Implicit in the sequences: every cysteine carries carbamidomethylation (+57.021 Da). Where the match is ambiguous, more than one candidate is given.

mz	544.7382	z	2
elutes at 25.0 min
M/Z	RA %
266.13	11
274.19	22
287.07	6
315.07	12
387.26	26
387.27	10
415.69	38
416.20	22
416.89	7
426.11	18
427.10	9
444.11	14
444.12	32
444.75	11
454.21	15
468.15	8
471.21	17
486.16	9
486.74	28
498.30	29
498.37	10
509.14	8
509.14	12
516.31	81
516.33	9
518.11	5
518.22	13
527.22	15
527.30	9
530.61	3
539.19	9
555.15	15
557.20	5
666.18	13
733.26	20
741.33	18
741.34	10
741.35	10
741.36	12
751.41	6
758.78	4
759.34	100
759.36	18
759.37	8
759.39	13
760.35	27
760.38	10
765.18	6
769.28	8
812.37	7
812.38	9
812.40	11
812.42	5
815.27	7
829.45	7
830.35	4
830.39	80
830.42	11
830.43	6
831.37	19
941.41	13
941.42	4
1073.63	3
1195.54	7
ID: EEAY(+79.97)ELVR
Reliability: 0.99
Precursor error: +2.9 ppm
Bond coverage: 5 of 7
Source protein: N-alpha-acetyltransferase 15, NatA auxiliary subunit (NAA15, Q9BXJ9)
Location: 63-70
Protein's organism: Homo sapiens
Observed mass: 1087.462 Da
Residues whose order the peaks leave open: V7-R8
Marked peaks: 274.19 y2 +VR | 387.27 y3 +L | 516.31 y4 +E | 759.34 y5 +Y(+79.97) | 830.39 y6 +A | 415.69 y6²⁺ | 815.27 b6 | 498.30 y4-H2O | 741.34 y5-H2O | 812.37 y6-H2O | 941.42 y7-H2O | 471.21 y7-H2O²⁺ | 555.15 b4-H2O | 426.11 EAY(+79.97)-H2O internal | 444.12 EAY(+79.97) internal | 557.20 AY(+79.97)EL internal

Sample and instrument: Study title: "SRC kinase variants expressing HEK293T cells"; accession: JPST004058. Material from Homo sapiens was analysed. The sample: strain: HEK293T; material: cell lysate; extract: TiO2 phosphopeptide enrichment. Protein digestion was performed with trypsin.